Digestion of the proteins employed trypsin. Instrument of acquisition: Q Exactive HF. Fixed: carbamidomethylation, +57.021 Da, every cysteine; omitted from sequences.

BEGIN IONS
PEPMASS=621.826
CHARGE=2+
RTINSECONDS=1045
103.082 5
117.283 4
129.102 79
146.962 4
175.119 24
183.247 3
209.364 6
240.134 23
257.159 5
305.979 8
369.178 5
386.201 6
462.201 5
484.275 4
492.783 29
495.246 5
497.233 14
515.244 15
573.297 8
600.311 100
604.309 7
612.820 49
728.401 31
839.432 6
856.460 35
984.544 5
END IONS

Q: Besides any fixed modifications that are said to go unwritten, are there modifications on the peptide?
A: Negative.

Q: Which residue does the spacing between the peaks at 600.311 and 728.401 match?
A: Difference 128.090, in line with lysine (K) (residue mass 128.095).

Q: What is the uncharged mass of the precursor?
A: 1241.637 Da; that is (m/z − 1.00728) times 2.

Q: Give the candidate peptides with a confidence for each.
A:
  EEKQKPQAER: 0.99

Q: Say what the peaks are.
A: y(1) 175.12; KQ internal 257.16; b(3)-H2O 369.18; EKQ internal 386.20; y(8)-NH3++ 484.28; y(8)++ 492.78; b(4)-H2O 497.23; b(4) 515.24; y(5) 600.31; prec-H2O++ 612.82; y(6) 728.40; y(7)-NH3 839.43; y(7) 856.46; y(8) 984.54

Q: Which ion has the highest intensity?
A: The peak at m/z 600.311 is the ion y(5), which here means the last 5 residues (PQAER), charge 1+.

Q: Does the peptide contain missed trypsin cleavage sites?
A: Missed sites: 1, after K3.

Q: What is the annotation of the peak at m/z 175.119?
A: The peak at m/z 175.119 is assigned to y(1), which represents the last residue (R), charge 1+.

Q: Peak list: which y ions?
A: y1, y5, y6, y7 and y8.